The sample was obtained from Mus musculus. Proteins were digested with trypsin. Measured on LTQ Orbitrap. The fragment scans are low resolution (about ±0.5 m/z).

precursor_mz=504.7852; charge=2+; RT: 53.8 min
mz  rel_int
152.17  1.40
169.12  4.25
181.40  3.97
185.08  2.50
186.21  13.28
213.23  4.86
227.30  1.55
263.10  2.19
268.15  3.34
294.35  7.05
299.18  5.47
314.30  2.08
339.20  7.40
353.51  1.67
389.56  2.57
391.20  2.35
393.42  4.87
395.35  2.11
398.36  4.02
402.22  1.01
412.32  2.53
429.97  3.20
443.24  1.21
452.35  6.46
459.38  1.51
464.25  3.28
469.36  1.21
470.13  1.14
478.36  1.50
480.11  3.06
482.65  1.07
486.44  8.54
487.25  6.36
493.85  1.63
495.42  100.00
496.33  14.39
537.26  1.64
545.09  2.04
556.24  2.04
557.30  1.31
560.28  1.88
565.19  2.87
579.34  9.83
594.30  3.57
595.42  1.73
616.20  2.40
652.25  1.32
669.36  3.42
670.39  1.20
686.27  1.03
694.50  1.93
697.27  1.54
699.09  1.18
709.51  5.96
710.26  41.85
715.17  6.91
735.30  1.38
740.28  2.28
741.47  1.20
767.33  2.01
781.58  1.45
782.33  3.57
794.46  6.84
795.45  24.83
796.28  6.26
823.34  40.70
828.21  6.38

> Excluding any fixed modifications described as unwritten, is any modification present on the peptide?
Yes, the following: a heavy SILAC label on R9.

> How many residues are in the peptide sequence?
9 residues long.

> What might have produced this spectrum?
GQIMDAVIR[Label:13C(6)] 99%

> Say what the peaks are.
294.35 [y2+], 393.42 [y3+], 464.25 [y4+], 579.34 [y5+], 710.26 [y6+], 823.34 [y7+], 186.21 [b2+], 299.18 [b3+], 545.09 [b5+], 616.20 [b6+], 169.12 [b2-NH3+], 495.42 [precursor-H2O++]